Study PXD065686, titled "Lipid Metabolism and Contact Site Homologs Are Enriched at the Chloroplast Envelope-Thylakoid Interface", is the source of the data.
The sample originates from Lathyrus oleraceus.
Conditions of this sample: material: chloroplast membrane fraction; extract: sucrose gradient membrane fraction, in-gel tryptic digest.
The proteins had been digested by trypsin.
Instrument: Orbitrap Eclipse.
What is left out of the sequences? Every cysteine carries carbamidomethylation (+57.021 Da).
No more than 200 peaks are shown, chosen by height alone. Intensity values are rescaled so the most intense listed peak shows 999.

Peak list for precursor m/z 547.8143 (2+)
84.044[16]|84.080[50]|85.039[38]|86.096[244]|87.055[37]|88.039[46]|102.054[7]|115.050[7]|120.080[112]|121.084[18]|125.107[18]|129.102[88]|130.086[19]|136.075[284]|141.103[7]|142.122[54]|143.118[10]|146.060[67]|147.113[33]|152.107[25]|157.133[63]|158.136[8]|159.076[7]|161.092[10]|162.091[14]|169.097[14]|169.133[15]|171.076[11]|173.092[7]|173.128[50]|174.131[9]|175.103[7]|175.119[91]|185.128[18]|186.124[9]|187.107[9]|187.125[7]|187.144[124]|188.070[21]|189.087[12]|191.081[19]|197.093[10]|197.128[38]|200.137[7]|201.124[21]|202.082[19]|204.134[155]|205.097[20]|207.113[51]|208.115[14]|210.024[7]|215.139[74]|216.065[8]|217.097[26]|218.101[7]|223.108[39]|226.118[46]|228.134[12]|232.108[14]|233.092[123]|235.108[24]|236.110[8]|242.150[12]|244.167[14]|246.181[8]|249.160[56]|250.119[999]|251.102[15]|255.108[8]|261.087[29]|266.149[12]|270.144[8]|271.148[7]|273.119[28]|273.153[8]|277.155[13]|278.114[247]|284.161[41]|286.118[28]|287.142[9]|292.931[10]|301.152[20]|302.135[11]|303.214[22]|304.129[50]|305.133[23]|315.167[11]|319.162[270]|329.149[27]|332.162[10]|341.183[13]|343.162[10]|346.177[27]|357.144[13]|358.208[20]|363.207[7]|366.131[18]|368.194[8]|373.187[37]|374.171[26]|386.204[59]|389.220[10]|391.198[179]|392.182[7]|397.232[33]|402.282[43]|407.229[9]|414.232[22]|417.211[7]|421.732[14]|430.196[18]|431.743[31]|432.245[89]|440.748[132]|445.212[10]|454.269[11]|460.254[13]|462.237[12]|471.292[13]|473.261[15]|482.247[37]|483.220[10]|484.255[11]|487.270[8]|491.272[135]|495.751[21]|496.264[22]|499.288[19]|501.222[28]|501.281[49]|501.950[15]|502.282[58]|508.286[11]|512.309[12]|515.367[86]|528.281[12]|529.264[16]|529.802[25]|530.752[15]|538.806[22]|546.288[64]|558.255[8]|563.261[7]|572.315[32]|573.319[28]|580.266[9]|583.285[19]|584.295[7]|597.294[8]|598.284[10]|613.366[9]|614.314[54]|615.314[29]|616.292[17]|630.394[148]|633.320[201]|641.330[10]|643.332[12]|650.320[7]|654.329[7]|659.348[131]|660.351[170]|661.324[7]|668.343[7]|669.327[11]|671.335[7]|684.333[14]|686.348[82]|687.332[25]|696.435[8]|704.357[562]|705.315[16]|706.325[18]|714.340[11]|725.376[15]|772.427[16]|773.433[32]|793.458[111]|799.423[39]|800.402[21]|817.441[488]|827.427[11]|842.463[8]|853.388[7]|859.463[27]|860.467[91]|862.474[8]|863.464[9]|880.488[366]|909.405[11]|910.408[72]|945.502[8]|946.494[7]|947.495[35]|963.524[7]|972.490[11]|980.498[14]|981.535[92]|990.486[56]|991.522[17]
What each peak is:
84.080	imm(K-17)
86.096	imm(L/I)
88.039	imm(D)
136.075	imm(Y)
175.119	y1
187.144	a2
197.128	b2-18
215.139	b2
284.161	b3-18
303.214	y2
366.131	internal SYD
392.182	internal YDI
397.232	y6^2+
402.282	y3
431.743	y7-18^2+
440.748	y7^2+
491.272	y8^2+
515.367	y4
538.806	precursor-18^2+
580.266	b5
613.366	y5-17
630.394	y5
793.458	y6
862.474	y7-18
863.464	y7-17
880.488	y7
963.524	y8-18
981.535	y8
Candidate sequences:
1. LTSYDIVKR (confident, 99%)
PTMs: none
Molecular formula: C49H83N13O15
Calculated mass: 1093.6132 Da
Precursor mass error: +0.8 ppm
Share of listed intensity explained: 25%
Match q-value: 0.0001
Source protein: Uncharacterized protein (KIW84_034204, A0A9D4Y2V5)
Residues: 371-379
Species: Pisum sativum
Neutral mass: 1093.614 Da
Residues whose order the peaks leave open: none